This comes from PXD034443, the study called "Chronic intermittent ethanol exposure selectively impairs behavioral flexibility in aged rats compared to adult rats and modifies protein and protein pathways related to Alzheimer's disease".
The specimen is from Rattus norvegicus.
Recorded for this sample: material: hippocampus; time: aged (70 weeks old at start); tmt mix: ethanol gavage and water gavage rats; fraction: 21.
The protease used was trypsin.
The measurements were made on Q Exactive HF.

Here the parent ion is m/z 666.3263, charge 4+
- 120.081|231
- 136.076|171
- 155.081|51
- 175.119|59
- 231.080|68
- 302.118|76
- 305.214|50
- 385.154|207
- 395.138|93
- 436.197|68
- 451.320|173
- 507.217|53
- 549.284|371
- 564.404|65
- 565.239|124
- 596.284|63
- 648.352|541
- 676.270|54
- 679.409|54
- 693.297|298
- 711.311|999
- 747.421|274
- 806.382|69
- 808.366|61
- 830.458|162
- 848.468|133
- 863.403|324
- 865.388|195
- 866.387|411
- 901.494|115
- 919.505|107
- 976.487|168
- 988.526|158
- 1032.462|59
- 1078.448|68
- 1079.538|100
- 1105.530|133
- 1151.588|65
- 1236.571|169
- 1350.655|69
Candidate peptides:
#1 (+304.21)-EDVVTAC(+57.02)YALMELGIQEC(+57.02)TR: 99%
Formula: C106[13C]7H185N27[15N]2O38S3
Mass error: -0.5 ppm
Intensity explained: 53%
Backbone bonds with an ion: 15 of 19
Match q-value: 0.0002
Observed mass: 2661.276 Da
Residues the ladder does not order: E1-D2, Y8-L10, C18-T19
Annotated peaks:
136.08,Imm-Y
175.12,y1
305.21,tag ion
395.14,int. AC(+57.02)Y
436.20,y3
549.28,b2
565.24,y4
648.35,b3
676.27,y5-NH3
693.30,y5
747.42,b4
806.38,y6
830.46,b5-H2O
848.47,b5
863.40,y7
901.49,b6-H2O
919.51,b6
976.49,y8
1079.54,b7
1105.53,y9
1236.57,y10